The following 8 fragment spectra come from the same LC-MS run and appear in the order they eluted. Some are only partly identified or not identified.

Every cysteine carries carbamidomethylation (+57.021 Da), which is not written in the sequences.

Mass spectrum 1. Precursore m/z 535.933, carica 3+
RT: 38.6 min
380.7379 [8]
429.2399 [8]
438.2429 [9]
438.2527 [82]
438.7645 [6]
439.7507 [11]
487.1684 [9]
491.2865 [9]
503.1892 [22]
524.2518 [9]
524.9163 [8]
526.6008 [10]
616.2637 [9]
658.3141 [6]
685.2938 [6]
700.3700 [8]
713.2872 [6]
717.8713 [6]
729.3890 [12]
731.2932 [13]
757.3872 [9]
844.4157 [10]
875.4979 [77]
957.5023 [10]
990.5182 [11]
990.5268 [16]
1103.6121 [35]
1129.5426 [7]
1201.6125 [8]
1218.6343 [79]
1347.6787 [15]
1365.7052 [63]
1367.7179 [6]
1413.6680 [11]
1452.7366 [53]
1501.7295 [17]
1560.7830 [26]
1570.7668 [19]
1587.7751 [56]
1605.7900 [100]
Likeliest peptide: NGS[Dehydrated]FDIDDRISLGSK
Estimated probability: 80%
Other contenders: something else (confidence 20%)
Interpreted peaks:
380.7379: y(7)++
429.2399: y(8)-H2O++
438.2527: y(8)++
491.2865: y(5)+
503.1892: b(5)+
616.2637: b(6)+
658.3141: b(12)++
713.2872: b(7)-H2O+
717.8713: y(13)++
731.2932: b(7)+
875.4979: y(8)+
990.5182: y(9)+
1103.6121: y(10)+
1201.6125: y(11)-NH3+
1218.6343: y(11)+
1347.6787: y(12)-H2O+
1365.7052: y(12)+
1605.7900: parent+

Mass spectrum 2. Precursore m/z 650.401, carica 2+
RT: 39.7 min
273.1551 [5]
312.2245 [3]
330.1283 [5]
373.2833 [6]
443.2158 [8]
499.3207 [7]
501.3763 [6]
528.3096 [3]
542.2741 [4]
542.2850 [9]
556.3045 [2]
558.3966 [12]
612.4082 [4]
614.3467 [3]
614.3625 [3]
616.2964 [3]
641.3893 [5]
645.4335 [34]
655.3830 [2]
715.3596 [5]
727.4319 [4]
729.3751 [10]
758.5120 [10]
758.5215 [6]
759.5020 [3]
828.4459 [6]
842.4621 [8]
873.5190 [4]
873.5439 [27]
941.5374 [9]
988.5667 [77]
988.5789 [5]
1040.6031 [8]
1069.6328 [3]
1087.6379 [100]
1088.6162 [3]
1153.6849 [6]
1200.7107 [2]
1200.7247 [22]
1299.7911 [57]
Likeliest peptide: VLVN[Deamidated]DISGKLIK
Estimated probability: 99%
Other contenders: none
Share of listed intensity explained: 81%
Interpreted peaks:
273.1551: internal-SGK
312.2245: b(3)+
330.1283: internal-VN[Deamidated]D
373.2833: y(3)+
443.2158: internal-LVN[Deamidated]D
501.3763: y(4)+
542.2850: b(5)+
558.3966: y(5)+
641.3893: parent-H2O++
645.4335: y(6)+
758.5120: y(7)+
873.5439: y(8)+
988.5667: y(9)+
1040.6031: b(10)+
1069.6328: y(10)-H2O+
1087.6379: y(10)+
1153.6849: b(11)+
1200.7247: y(11)+
1299.7911: parent+

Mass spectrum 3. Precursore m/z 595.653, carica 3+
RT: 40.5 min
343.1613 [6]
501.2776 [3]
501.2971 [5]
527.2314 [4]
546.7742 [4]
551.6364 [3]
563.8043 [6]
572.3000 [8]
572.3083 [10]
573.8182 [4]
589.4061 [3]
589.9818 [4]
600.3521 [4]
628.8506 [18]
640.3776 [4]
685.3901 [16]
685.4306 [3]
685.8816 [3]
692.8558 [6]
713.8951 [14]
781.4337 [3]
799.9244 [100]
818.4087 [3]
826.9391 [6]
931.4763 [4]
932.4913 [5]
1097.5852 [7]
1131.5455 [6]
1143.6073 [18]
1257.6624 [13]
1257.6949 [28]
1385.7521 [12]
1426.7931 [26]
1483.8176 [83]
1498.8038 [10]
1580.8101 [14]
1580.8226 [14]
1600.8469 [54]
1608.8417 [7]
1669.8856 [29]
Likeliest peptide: SVN[Deamidated]GGLLGSGWRPTNIR
Estimated probability: 90%
Other contenders: none
Share of listed intensity explained: 55%; Organism: Chryseobacterium nematophagum
Interpreted peaks:
343.1613: internal-N[Deamidated]GGL
572.3083: y(10)++
589.9818: parent-NH3+++
600.3521: y(5)+
628.8506: y(11)++
685.3901: y(12)++
713.8951: y(13)++
799.9244: y(15)++
1143.6073: y(10)+
1426.7931: y(13)+
1483.8176: y(14)+
1580.8226: y(15)-H2O+

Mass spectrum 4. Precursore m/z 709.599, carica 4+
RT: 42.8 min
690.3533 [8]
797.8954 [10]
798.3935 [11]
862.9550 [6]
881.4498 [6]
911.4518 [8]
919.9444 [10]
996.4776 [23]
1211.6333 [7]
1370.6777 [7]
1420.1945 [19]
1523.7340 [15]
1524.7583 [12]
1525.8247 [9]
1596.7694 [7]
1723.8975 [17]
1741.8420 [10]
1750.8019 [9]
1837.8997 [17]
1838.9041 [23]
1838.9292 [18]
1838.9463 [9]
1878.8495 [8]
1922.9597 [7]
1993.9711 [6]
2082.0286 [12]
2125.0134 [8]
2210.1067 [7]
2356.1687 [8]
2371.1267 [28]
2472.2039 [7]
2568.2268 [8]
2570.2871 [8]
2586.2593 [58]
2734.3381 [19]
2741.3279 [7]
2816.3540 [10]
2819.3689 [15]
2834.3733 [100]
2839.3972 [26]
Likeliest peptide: TFNDFKKDPFATVRPMMTQDVMSK at M+1
Estimated probability: 90%
Other contenders: none
Share of listed intensity explained: 56%
Interpreted peaks:
797.8954: y(14)++
798.3935: y(14)++ iso1
881.4498: b(7)+
911.4518: y(16)-NH3++
919.9444: y(16)++
996.4776: b(8)+
1523.7340: y(13)+
1741.8420: y(15)+
1838.9041: y(16)+
2082.0286: y(18)+
2210.1067: y(19)+
2371.1267: b(20)+
2472.2039: y(21)+
2568.2268: y(22)-H2O+
2586.2593: y(22)+
2834.3733: parent+

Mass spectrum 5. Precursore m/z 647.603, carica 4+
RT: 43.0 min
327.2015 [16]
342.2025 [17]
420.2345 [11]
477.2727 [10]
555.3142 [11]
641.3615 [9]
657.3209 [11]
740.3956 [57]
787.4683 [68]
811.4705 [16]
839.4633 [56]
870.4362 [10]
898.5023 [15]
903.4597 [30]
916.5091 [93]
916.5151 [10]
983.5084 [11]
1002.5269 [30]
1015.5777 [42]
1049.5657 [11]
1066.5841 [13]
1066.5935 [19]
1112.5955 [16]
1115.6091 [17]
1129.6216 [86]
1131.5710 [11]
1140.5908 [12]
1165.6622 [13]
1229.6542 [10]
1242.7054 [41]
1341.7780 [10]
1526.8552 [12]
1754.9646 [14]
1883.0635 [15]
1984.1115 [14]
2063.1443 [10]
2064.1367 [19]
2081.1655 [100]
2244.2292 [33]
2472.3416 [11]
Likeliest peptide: LDIYPTKVEGQ[Deamidated]VINVEGNDKILK at M+1
Estimated probability: 90%
Other contenders: none
Share of listed intensity explained: 43%
Interpreted peaks:
327.2015: internal-PTK
342.2025: b(3)+
555.3142: internal-PTKVE
787.4683: y(7)+
898.5023: y(8)-H2O+
916.5091: y(8)+
1015.5777: y(9)+
1112.5955: y(10)-NH3+
1129.6216: y(10)+
1242.7054: y(11)+
1341.7780: y(12)+
2064.1367: y(19)-H2O+

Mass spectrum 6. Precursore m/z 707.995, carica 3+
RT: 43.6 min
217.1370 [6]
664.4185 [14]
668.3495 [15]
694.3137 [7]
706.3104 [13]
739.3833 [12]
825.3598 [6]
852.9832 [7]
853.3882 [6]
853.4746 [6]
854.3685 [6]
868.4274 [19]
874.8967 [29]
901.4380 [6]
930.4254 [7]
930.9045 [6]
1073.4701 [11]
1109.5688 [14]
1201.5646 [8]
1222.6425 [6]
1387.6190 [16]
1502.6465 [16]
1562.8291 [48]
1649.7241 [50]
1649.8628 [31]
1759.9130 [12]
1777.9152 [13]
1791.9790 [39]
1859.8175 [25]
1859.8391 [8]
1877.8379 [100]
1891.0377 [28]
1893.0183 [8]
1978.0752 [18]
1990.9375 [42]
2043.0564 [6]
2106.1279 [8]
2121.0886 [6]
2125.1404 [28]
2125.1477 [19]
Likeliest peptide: MIQVFDGEKGYFDQMGQK at M+1
Estimated probability: 70%
Other contenders: MIQ[Deamidated]VFDGEKGYFDQMGQK (confidence 15%)
Interpreted peaks for the first candidate:
217.1370: a(2)+
694.3137: y(12)++
706.3104: y(6)+
825.3598: y(14)++
853.3882: y(7)+
874.8967: y(15)++
930.4254: y(16)-NH3++
1073.4701: y(9)+
1201.5646: y(10)+
1387.6190: y(12)+
1502.6465: y(13)+
1649.7241: y(14)+
1859.8175: y(16)-NH3+

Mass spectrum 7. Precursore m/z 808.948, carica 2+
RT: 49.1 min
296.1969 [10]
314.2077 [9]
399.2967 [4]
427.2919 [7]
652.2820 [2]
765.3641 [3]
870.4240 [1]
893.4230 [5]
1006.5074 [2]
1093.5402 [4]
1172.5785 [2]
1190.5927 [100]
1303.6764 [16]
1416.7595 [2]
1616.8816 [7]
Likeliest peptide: ISILPSLQLSQ[Deamidated]DSSK
Estimated probability: 90%
Other contenders: none
Share of listed intensity explained: 99%
Interpreted peaks:
296.1969: b(3)-H2O+
314.2077: b(3)+
399.2967: a(4)+
427.2919: b(4)+
652.2820: y(6)+
765.3641: y(7)+
893.4230: y(8)+
1006.5074: y(9)+
1093.5402: y(10)+
1172.5785: y(11)-H2O+
1190.5927: y(11)+
1303.6764: y(12)+
1416.7595: y(13)+
1616.8816: parent+

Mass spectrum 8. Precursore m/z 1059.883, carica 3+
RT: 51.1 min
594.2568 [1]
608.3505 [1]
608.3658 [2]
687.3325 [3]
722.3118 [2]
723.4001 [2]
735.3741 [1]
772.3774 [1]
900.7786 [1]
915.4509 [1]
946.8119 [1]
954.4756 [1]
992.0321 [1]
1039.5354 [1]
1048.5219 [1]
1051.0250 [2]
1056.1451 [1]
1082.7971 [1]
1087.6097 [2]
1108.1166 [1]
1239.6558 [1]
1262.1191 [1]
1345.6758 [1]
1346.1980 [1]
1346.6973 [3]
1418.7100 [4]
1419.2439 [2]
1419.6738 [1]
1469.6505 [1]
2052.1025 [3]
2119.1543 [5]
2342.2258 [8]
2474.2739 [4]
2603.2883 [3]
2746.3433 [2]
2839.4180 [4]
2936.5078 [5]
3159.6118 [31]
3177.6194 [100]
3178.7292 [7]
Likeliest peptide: QLVFSEMGAYATHNVSNIKLENN[Deamidated]SIIVGK
Estimated probability: 40%
Other contenders: QLVFSEMGAYATHNVSNIKLEN[Deamidated]NSIIVGK (confidence 35%); something else (confidence 25%)
Interpreted peaks for the first candidate:
608.3505: y(11)++
687.3325: b(6)-NH3+
1087.6097: y(10)+
1345.6758: y(25)++
2052.1025: y(19)+
2474.2739: y(23)+
2603.2883: y(24)+
2936.5078: y(27)+
3177.6194: parent+

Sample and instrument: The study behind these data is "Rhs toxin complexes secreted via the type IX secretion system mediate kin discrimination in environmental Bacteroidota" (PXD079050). Species: Chryseobacterium nematophagum. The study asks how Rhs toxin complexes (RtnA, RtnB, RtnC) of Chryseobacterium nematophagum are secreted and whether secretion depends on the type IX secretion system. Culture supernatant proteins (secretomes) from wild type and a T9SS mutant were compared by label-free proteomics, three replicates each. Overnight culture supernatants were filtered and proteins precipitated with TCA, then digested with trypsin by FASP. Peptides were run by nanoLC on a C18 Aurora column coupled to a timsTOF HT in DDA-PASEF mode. Recorded for this sample: material: culture supernatant (secreted proteins); genotype: wild type; time: overnight culture; extract: TCA precipitation. The digesting enzyme was trypsin. Instrument = timsTOF HT.